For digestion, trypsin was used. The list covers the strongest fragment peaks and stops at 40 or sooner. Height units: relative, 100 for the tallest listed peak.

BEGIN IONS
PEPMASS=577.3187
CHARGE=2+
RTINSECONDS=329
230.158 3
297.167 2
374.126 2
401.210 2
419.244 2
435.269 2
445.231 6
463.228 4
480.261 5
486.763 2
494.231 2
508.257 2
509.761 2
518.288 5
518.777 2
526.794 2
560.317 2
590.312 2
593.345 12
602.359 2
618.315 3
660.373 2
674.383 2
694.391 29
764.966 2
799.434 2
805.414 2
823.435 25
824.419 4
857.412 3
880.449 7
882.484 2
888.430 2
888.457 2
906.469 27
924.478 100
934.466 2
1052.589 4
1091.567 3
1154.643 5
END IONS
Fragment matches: [(480.261, "y4"), (593.345, "y5"), (694.391, "y6"), (823.435, "y7"), (924.478, "y8"), (1052.589, "y9"), (526.794, "y9^2"), (674.383, "b6"), (463.228, "y4-NH3"), (805.414, "y7-H2O"), (906.469, "y8-H2O"), (518.288, "y9-NH3^2"), (445.231, "internal TETI")]
Top hit: TKTETITGFR
Chance of being right: 99%
Modified residues: none
Elemental formula: C50H84N14O17
Precursor error: +7.8 ppm
Explained intensity: 77%
Cleavages seen: 6 of 9
Measured neutral mass: 1152.623 Da
Order not fixed by the main ion series: T7-R10